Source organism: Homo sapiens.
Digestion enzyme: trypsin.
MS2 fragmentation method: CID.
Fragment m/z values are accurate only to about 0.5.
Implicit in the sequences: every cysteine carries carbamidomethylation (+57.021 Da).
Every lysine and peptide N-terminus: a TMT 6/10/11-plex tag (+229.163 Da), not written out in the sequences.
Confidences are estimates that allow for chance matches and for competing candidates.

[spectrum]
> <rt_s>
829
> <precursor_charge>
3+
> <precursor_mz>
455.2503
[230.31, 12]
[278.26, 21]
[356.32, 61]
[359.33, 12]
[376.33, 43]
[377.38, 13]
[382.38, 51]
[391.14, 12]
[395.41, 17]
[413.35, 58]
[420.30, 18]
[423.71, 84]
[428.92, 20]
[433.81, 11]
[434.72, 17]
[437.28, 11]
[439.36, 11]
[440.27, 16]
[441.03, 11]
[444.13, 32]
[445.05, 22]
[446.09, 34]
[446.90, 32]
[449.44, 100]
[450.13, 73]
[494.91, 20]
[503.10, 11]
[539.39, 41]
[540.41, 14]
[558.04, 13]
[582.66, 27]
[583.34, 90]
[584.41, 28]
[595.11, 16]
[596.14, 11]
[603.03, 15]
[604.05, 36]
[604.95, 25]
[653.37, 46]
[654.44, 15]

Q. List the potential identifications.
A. ESHQNYK
Estimated confidence: 0.99

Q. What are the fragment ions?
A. 376.33: y1, 539.39: y2, 653.37: y3, 583.34: b3, 356.32: b4^2, 413.35: b5^2, 359.33: b1 or y1-NH3, 449.44: p-H2O^3, 377.38: y1 iso1, 540.41: y2 iso1, 584.41: b3 iso1, 654.44: y3 iso1

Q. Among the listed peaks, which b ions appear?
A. b3, b4 and b5.